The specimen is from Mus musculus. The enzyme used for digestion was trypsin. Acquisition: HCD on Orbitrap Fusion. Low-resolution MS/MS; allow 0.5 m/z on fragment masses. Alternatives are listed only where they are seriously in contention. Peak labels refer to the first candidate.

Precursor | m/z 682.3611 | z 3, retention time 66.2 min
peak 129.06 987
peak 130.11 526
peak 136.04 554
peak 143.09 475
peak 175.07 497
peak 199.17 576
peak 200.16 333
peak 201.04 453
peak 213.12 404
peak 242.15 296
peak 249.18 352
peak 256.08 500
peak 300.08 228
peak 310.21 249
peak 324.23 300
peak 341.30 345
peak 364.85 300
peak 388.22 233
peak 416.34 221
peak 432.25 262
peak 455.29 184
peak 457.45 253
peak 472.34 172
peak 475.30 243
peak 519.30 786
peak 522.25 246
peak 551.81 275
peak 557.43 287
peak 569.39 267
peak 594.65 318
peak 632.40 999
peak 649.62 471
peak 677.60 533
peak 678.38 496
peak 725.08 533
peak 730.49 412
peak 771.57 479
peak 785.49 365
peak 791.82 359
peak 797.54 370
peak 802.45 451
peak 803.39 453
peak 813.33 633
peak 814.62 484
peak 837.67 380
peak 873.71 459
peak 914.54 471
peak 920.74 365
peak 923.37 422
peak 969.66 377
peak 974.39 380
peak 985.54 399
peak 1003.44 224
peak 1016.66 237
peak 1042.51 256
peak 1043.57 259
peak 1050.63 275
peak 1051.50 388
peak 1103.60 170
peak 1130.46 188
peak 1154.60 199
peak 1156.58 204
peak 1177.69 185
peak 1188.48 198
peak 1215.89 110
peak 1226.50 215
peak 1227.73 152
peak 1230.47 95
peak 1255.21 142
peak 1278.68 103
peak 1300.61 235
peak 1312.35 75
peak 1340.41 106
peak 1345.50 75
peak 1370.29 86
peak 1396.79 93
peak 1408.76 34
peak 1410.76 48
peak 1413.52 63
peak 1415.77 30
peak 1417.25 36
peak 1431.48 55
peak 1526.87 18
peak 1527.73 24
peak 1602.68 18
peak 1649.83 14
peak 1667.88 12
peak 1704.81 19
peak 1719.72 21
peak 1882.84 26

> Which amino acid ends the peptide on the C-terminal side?
R, that is, arginine.

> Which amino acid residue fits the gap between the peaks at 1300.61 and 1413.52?
Subtraction gives 112.91, which matches the residue mass of leucine or isoleucine (L/I) (113.08).

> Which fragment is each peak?
y6 at 632.40 | y5 at 519.30 | y1 at 175.07 | b8 at 914.54 | b2 at 201.04 | y8 at 802.45 | y18²⁺ at 923.37 | b9 at 985.54 | b7 at 785.49 | y12-H2O²⁺ at 557.43 | y4 at 432.25 | y11-NH3 at 1043.57 | b10 at 1042.51 | b10²⁺ or y11-NH3²⁺ at 522.25 | b13 at 1300.61 | y10 at 1003.44 | b11 at 1156.58 | b4-NH3 at 455.29 | b4 at 472.34 | b14 at 1413.52 | b15 at 1526.87

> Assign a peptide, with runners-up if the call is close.
SLDRALEEAGNSGILSLSGR
Reliability: 99%
Competing matches: -

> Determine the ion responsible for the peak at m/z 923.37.
The signal at m/z 923.37 is annotated y18²⁺: the last 18 residues (DRALEEAGNSGILSLSGR), charge 2+.

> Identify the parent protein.
Leucine-rich repeat and calponin homology domain-containing protein 2 (Lrch2, Q3UMG5), residues 87 to 106.

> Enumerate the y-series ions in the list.
y1, y4, y5, y6, y8, y10 and y18.